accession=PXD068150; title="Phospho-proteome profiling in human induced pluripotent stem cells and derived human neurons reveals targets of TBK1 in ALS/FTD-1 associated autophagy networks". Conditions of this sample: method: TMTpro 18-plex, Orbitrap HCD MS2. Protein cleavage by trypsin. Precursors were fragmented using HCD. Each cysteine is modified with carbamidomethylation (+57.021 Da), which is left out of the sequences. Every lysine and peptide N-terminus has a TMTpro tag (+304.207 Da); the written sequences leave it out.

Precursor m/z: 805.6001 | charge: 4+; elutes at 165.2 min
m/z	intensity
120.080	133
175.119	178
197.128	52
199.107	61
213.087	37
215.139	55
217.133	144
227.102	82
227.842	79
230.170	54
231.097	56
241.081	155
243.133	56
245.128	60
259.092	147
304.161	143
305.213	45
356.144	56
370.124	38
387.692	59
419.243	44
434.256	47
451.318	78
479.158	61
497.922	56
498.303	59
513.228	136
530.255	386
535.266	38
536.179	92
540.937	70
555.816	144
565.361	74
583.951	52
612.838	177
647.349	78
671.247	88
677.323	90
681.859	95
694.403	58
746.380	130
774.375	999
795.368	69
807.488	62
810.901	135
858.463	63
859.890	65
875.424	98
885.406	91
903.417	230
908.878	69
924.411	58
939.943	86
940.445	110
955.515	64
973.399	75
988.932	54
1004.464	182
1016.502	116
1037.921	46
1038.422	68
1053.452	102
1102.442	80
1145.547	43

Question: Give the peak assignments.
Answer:
mz,ion
175.12,y1 +R
304.16,y2 +E
530.26,y4 +PE
677.32,y5 +F
774.38,y6 +P
387.69,y6^2+
903.42,y7 +E
1016.50,y8 +I
1145.55,y9 +E
434.26,b1 +E
498.30,b3^2+ +KE
555.82,b4^2+ +D
612.84,b5^2+ +N
908.88,b9^2+
973.40,b10^2+ +E
1037.92,b11^2+ +E
1102.44,b12^2+ +E
513.23,y4-NH3
885.41,y7-H2O
647.35,b6-H3PO4^2+
795.37,b8-H3PO4^2+
859.89,b9-H3PO4^2+
924.41,b10-H3PO4^2+
988.93,b11-H3PO4^2+
1053.45,b12-H3PO4^2+
199.11,int(EP-CO)
215.14,int(EI-CO)
217.13,int(PF-CO)
227.10,int(EP)
231.10,int(EE-CO)
241.08,int(EE-H2O)
243.13,int(EI)
245.13,int(PF)
259.09,int(EE)
356.14,int(PEE)
120.08,imm. F
305.21,tag ion
1038.42,b11^2+ M+1

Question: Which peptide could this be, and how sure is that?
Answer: EKEDNS[Phospho]S[Phospho]EEEEEIEPFPEER [almost certain, 99%]

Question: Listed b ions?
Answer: b1, b3, b4, b5, b9, b10, b11 and b12.